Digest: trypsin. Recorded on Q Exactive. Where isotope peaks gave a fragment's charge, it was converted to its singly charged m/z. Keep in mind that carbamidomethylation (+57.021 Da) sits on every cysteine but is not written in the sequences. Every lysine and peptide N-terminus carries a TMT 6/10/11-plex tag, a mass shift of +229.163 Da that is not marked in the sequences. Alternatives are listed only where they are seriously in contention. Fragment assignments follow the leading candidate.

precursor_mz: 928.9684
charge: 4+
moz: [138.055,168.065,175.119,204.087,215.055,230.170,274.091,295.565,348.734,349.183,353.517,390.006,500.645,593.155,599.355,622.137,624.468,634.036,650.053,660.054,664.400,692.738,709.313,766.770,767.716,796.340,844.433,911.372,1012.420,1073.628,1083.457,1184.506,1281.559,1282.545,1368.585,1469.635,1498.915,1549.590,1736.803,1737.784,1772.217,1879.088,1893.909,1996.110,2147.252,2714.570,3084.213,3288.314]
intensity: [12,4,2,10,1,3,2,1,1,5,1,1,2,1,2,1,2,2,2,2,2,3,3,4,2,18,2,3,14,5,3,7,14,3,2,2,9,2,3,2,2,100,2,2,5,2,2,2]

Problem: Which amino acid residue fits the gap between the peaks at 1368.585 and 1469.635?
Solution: Observed difference: 101.050. Matching residue: threonine (T). Residue mass: 101.048.

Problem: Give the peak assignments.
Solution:
- 175.119: y1
- 230.170: whole tag
- 349.183: y3
- 599.355: b10^3
- 709.313: y7
- 796.340: y8
- 911.372: y9
- 1012.420: y10
- 1073.628: b14-H3PO4^2
- 1083.457: y11
- 1184.506: y12
- 1281.559: y13
- 1368.585: y14
- 1469.635: y15
- 1498.915: b7
- 1736.803: y18
- 1879.088: b11-H3PO4

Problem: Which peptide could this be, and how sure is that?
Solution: QEKPAEKPAET[+79.9663]PVATSPTATDSTSGDSSR 0.99

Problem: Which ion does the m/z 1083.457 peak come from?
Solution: Ion y11 is the peak at m/z 1083.457: the last 11 residues (ATDSTSGDSSR), charge 1+.

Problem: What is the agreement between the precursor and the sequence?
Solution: The calculated value is m/z 928.9685, and the resulting error is -0.1 ppm.

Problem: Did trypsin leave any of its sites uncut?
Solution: No missed sites.